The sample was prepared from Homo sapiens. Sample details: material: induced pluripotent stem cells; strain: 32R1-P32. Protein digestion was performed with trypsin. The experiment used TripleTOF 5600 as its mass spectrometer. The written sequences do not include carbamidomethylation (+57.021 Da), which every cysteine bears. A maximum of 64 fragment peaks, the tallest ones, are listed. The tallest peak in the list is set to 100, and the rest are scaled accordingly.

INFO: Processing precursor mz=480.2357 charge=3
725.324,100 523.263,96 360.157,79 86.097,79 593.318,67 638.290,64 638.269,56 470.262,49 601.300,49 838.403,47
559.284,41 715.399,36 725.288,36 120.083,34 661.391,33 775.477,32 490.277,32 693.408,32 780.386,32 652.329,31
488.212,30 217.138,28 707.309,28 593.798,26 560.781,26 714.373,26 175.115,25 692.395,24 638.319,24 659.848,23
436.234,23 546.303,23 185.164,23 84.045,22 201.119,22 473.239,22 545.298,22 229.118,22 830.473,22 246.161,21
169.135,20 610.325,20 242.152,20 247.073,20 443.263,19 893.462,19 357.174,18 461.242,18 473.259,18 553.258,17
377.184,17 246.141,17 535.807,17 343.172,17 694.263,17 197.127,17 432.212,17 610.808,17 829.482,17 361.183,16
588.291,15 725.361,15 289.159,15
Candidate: LMDLQLSDSNFR (high, 99%)
Modified residues: none; Precursor error: -4.8 ppm; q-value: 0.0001; From protein: THO complex subunit 1 (THOC1, Q96FV9); Location: 307-318; Precursor neutral mass: 1437.685 Da; Stretches of unproven order: L1-D3, N10-F11
Labelled peaks: 725.324 is y6; 523.263 is y4; 360.157 is b3; 86.097 is imm(L/I); 638.290 is y5; 470.262 is internal DLQL; 601.300 is b5; 838.403 is y7; 120.083 is imm(F); 217.138 is a2; 707.309 is y6-H2O; 714.373 is b6; 175.115 is y1; 436.234 is y3; 84.045 is imm(Q-NH3); 473.239 is b4; 357.174 is internal DLQ